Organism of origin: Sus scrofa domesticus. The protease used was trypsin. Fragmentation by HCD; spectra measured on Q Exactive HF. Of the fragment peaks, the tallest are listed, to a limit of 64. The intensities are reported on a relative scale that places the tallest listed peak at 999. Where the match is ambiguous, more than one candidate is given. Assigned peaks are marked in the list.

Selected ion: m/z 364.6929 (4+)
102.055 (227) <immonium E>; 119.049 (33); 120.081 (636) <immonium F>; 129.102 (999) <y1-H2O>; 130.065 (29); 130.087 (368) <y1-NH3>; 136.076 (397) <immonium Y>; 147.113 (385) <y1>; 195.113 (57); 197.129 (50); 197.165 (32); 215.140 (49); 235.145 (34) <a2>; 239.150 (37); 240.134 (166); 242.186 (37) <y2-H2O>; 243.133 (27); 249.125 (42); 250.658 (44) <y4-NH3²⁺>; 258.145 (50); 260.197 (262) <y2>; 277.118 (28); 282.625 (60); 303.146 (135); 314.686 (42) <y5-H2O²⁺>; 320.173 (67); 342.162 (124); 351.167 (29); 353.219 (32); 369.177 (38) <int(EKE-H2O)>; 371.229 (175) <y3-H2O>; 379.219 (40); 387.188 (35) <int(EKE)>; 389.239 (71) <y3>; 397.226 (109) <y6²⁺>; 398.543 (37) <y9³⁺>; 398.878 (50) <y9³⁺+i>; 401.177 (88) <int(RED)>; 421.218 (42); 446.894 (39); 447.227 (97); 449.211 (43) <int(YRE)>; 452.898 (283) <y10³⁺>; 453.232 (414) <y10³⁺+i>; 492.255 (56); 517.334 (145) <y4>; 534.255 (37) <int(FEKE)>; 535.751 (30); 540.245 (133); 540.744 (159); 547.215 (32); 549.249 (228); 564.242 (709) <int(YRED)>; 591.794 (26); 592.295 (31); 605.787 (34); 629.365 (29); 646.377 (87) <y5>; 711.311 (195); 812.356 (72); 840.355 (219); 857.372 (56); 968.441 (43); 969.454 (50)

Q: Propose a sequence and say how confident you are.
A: VYREDFEKEIK
Probability correct: 0.99

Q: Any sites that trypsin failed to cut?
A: 2, after R3 and K8.

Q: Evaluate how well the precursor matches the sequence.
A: The theoretical value, m/z 364.6924, yields a relative error of +1.3 ppm.